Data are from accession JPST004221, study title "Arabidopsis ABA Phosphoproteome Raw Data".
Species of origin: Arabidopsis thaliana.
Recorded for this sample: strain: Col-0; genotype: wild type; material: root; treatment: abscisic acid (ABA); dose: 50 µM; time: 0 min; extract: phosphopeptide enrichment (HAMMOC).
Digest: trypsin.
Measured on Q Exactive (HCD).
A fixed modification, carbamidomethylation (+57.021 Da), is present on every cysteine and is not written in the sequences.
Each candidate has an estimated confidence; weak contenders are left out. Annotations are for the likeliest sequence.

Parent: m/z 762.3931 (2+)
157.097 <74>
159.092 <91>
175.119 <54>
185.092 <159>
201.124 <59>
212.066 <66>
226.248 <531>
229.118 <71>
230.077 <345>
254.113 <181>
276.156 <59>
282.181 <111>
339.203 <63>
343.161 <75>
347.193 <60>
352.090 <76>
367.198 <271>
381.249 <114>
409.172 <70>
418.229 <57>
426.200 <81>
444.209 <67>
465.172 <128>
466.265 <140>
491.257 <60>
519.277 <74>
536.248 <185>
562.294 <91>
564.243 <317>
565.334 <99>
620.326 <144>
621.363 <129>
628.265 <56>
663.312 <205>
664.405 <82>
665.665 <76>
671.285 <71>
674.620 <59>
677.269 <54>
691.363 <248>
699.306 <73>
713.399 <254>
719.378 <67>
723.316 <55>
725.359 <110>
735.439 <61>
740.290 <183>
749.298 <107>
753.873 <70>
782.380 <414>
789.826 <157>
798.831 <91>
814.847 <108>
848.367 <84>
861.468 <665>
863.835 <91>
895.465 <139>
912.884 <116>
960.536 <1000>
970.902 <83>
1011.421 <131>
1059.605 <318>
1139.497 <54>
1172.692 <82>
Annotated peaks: y10 at 960.536, y9 at 861.468, y11 at 1059.605, b5 at 564.243, b4-H3PO4 at 367.198, precursor-H3PO4 2+ at 713.399, y7 at 691.363, b6 at 663.312, a5 at 536.248, b3-H3PO4 at 254.113, b2 at 185.092, y6 at 620.326, b5-H3PO4 at 466.265, y13-H3PO4 2+ at 621.363, b4 at 465.172, b6-H3PO4 at 565.334, y12 at 1172.692, b7-H3PO4 at 664.405, b3 at 352.090, a2 at 157.097, y5 at 519.277, precursor-NH3 2+ at 753.873, b8-H3PO4 at 735.439, y3 at 347.193, y2 at 276.156, y4 at 418.229
Plausible peptides:
1. SPS[Phospho]LVVVAATTAAEK - 90%
2. S[Phospho]PSLVVVAATTAAEK - 5%
Modifications: phosphorylation on S3
Chemical formula: C63H111N16O25P
Bonds covered: 11 of 14
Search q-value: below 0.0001
Source protein: Heme oxygenase 1, chloroplastic (HO1, O48782)